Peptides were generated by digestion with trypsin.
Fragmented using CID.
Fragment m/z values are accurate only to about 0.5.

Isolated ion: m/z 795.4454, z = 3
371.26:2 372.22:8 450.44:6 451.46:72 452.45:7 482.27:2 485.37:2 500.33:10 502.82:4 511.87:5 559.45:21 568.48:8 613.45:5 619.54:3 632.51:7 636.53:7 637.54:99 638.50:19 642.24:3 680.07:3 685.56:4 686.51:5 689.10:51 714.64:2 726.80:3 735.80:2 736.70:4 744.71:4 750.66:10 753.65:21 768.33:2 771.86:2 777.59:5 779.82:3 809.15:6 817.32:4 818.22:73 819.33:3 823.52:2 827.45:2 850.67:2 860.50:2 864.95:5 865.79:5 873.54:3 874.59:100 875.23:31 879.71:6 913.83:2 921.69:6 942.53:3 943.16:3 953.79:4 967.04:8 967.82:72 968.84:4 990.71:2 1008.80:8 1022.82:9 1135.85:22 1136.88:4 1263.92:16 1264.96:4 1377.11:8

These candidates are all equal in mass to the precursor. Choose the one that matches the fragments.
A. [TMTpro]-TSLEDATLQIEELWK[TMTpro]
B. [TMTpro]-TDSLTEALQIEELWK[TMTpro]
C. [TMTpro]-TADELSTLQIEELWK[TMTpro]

[TMTpro]-TSLEDATLQIEELWK[TMTpro] (A).

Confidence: very strong, 99%
Marked peaks: 451.46 (y1); 637.54 (y2); 750.66 (y3); 879.71 (y4); 1008.80 (y5); 768.33 (y10++); 850.67 (b5); 921.69 (b6); 1022.82 (b7); 1135.85 (b8); 568.48 (b8++); 1263.92 (b9); 632.51 (b9++); 1377.11 (b10); 689.10 (b10++); 753.65 (b11++); 818.22 (b12++); 874.59 (b13++); 967.82 (b14++); 559.45 (b8-H2O++); 809.15 (b12-H2O++); 452.45 (y1 13C); 638.50 (y2 13C); 1136.88 (b8 13C); 1264.96 (b9 13C)